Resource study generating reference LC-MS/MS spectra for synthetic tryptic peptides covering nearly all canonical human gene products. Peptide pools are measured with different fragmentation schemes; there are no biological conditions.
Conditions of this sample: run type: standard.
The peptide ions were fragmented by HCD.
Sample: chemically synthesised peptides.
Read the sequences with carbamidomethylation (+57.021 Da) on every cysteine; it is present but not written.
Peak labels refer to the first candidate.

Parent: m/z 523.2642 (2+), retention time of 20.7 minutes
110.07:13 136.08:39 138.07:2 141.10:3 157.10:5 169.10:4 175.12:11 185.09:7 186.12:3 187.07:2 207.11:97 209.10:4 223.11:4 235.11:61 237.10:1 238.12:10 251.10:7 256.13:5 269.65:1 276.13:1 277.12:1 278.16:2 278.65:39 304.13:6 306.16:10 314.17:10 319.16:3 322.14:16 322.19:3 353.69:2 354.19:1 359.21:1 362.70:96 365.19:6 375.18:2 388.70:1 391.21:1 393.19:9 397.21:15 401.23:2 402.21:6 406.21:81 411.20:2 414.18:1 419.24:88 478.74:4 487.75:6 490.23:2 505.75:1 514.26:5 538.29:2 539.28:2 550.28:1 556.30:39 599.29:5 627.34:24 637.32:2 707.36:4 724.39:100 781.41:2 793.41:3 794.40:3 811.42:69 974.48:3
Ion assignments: 175.12 is y1 +R | 322.19 is y2 +F | 419.24 is y3 +P | 556.30 is y4 +H | 278.65 is y4²⁺ | 627.34 is y5 +A | 314.17 is y5²⁺ | 724.39 is y6 +P | 362.70 is y6²⁺ | 811.42 is y7 +S | 406.21 is y7²⁺ | 974.48 is y8 +Y | 487.75 is y8²⁺ | 235.11 is b2 +AY | 322.14 is b3 +S | 490.23 is b5 +PA | 402.21 is y3-NH3 | 539.28 is y4-NH3 | 707.36 is y6-NH3 | 793.41 is y7-H2O | 794.40 is y7-NH3 | 397.21 is y7-H2O²⁺ | 478.74 is y8-H2O²⁺ | 304.13 is b3-H2O | 207.11 is a2 | 514.26 is parent-H2O²⁺ | 141.10 is int PA-CO | 157.10 is int SP-CO | 169.10 is int PA | 185.09 is int SP | 209.10 is int AH | 223.11 is int YS-CO | 238.12 is int SPA-H2O | 251.10 is int YS | 256.13 is int SPA | 306.16 is int PAH | 393.19 is int SPAH | 550.28 is int PAHPF | 110.07 is immonium H | 136.08 is immonium Y
Ranking:
1. AYSPAHPFR - high, 99%
Elemental formula: C49H68N14O12
Monoisotopic mass: 1044.5141 Da
Precursor mass error: -0.3 ppm
Matched intensity: 95%
Residues the ladder does not order: none